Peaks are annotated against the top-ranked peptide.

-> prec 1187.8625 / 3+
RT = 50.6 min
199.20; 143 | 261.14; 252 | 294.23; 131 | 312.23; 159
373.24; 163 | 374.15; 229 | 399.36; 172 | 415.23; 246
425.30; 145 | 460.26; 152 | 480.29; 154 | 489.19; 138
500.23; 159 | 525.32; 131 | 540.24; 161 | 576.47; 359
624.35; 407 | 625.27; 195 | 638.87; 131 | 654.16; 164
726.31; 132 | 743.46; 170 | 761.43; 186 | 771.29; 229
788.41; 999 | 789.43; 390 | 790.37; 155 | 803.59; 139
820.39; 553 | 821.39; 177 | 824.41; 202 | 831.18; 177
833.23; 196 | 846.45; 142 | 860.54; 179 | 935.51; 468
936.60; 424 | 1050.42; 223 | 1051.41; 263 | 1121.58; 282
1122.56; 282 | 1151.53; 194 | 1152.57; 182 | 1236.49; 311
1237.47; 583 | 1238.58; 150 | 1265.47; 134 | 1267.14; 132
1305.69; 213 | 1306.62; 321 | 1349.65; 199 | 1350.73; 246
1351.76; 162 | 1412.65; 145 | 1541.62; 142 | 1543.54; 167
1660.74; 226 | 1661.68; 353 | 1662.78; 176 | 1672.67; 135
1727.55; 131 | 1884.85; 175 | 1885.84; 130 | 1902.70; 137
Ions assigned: 261.14 y2; 374.15 y3; 489.19 y4; 788.41 y7; 935.51 y8; 1121.58 y10; 1236.49 y11; 1349.65 y12; 1660.74 y15; 831.18 y15^2+; 480.29 b4; 624.35 b6; 820.39 b8; 1151.53 b11; 1265.47 b12; 1412.65 b13; 1727.55 b16; 1237.47 a12; 576.47 y5 or b11^2+; 771.29 b14^2+ or y7-NH3; 1050.42 y9 or b20^2+; 1541.62 b14 or y29^2+; 625.27 b6 iso1; 789.43 y7 iso1; 821.39 b8 iso1
Best match: VNEHGSPVSEDNFEEGSSPTLLDADFPDSDLNK
Confidence: secure, 99%
Modifications: none; Elemental formula: C151H225N39O61; Monoisotopic mass: 3560.5703 Da; Precursor mass error: -1.3 ppm; Intensity explained: 50%; Observed mass: 3560.566 Da

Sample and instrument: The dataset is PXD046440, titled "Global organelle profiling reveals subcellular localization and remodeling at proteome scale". The study's record names Homo sapiens and Human coronavirus OC43. Experimental condition: strain: HEK293; material: cells. The enzyme used for digestion was trypsin. Tandem mass spectra were obtained on Orbitrap Fusion Lumos by means of HCD fragmentation. Fragment masses are of low resolution, good to about 0.5 m/z.